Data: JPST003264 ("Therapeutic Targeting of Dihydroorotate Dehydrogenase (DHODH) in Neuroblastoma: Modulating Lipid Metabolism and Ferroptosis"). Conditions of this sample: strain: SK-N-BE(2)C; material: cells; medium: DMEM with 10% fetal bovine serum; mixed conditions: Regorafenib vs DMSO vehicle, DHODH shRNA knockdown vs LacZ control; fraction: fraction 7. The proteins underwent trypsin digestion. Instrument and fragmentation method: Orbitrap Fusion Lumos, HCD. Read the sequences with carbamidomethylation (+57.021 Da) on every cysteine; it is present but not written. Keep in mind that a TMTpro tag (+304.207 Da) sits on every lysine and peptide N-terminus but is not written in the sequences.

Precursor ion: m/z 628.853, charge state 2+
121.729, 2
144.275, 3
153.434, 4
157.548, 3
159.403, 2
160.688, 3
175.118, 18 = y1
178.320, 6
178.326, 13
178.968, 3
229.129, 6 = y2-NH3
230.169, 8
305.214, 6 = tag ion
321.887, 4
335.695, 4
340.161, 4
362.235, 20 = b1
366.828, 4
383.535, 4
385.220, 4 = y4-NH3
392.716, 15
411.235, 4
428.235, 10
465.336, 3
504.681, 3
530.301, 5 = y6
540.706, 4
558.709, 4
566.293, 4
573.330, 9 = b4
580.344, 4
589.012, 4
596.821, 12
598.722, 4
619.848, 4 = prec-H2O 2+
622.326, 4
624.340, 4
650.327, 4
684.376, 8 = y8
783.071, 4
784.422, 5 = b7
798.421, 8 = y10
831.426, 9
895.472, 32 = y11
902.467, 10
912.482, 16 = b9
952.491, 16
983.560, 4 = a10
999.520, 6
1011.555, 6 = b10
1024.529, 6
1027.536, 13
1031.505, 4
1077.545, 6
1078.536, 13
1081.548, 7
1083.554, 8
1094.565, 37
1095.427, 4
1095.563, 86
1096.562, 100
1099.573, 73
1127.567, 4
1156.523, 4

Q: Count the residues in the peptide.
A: Length: 12 residues.

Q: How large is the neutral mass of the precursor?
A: It comes to 1255.691 Da, via (m/z − 1.00728) × 2.

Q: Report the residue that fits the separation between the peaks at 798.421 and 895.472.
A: Subtraction gives 97.051, which matches the residue mass of proline (P) (97.053).

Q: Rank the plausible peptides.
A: GPGGPGGAGVAR, probability 99%

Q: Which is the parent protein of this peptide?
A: Neurogranin (NRGN, Q92686), residues 57 to 68.

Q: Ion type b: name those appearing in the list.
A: b1, b4, b7, b9 and b10.

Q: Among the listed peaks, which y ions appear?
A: y1, y6, y8, y10 and y11.